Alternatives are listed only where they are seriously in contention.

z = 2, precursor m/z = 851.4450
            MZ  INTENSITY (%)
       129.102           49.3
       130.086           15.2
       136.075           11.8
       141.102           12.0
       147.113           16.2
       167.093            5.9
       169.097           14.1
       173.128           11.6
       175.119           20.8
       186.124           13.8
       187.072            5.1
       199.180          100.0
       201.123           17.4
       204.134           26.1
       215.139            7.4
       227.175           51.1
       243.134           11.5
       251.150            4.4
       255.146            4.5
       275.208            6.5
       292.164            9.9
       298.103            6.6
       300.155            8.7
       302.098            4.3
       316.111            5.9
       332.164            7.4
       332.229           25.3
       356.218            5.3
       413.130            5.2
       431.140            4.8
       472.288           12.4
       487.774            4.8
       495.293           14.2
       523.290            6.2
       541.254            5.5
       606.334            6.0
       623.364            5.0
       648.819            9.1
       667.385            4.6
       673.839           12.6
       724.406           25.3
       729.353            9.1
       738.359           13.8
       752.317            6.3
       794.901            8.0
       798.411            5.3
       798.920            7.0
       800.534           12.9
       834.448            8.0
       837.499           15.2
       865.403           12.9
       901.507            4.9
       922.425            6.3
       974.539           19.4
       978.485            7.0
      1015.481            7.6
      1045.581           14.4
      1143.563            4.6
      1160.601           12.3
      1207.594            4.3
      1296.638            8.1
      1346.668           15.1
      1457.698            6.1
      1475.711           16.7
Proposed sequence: LLEGEDAHLTQYK[Carbamidomethyl]K (prob. 0.75)
Neutral mass: 1700.875 Da
Identified fragments: [(147.113, "y1"), (332.229, "y2"), (495.293, "y3"), (974.539, "y7"), (487.774, "y7 2+"), (1045.581, "y8"), (523.290, "y8 2+"), (1160.601, "y9"), (1346.668, "y11"), (673.839, "y11 2+"), (1475.711, "y12"), (738.359, "y12 2+"), (794.901, "y13 2+"), (227.175, "b2"), (356.218, "b3"), (865.403, "b8"), (978.485, "b9"), (1207.594, "b11"), (129.102, "y1-H2O"), (130.086, "y1-NH3"), (1457.698, "y12-H2O"), (729.353, "y12-H2O 2+"), (199.180, "a2"), (187.072, "EG internal"), (215.139, "LT internal"), (243.134, "LE internal"), (251.150, "HL internal"), (298.103, "EGE-H2O internal"), (300.155, "LEG internal"), (302.098, "GED internal"), (316.111, "EGE internal"), (431.140, "EGED internal"), (136.075, "immonium Y")]

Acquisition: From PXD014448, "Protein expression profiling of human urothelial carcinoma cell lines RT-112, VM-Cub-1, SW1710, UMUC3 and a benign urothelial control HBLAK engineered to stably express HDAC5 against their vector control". The sample was sourced from Homo sapiens. The protein sample was treated with trypsin for digestion. Recorded with HCD fragmentation (instrument: Q Exactive).